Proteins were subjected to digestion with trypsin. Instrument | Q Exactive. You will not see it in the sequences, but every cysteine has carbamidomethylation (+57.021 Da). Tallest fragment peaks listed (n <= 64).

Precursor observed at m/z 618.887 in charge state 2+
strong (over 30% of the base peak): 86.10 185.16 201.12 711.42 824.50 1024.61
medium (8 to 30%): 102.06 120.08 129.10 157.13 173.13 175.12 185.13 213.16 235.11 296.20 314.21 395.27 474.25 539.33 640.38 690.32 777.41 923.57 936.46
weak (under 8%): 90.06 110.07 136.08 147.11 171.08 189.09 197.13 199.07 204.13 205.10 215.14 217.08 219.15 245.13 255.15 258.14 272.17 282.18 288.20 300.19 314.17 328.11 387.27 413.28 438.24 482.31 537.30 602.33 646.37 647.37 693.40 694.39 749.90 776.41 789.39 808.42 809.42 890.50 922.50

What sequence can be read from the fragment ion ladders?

The neutral mass of the precursor (m/z 618.887, 2+) is 1235.759 Da.

y ladder, starting at 19.018 for water plus a proton, read from the C-terminus:
y1 175.12: +156.10 = R
y2 272.17: +97.05 = P
y4 482.31: +210.14 = possibly L/I + P
y5 539.33: +57.02 = G
y6 640.38: +101.05 = T
y7 711.42: +71.04 = A
y8 824.50: +113.08 = L/I
y9 923.57: +99.07 = V
y10 1024.61: +101.04 = T
What remains between the final y ion and the whole peptide (MH+)? 212.16 = possibly L/I + V

b fragments, read from the N-terminus, starting with one proton (1.007):
b2 213.16: +212.15 = possibly L/I + V
b3 314.21: +101.05 = T
b4 413.28: +99.07 = V

So far the sequence reads (212.15 Da)TVLATG(210.14 Da)PR, with masses in place of the unread parts. I and L are not distinguished.

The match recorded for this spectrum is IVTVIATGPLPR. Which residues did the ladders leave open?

212.15 Da is IV, whose residues add up to 212.152.
210.14 Da is PL, whose residues add up to 210.137.
The peptide's calculated mass is 1235.760 Da.

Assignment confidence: firm
Labelled peaks: 175.12 (y1), 272.17 (y2), 482.31 (y4), 539.33 (y5), 640.38 (y6), 711.42 (y7), 824.50 (y8), 923.57 (y9), 1024.61 (y10), 213.16 (b2), 314.21 (b3), 413.28 (b4), 255.15 (y2-NH3), 693.40 (y7-H2O), 694.39 (y7-NH3), 296.20 (b3-H2O), 395.27 (b4-H2O), 185.16 (a2), 157.13 (internal IA-CO), 173.13 (internal VT-CO), 185.13 (internal IA), 201.12 (internal VT), 282.18 (internal VTV-H2O), 300.19 (internal VTV), 86.10 (immonium L/I)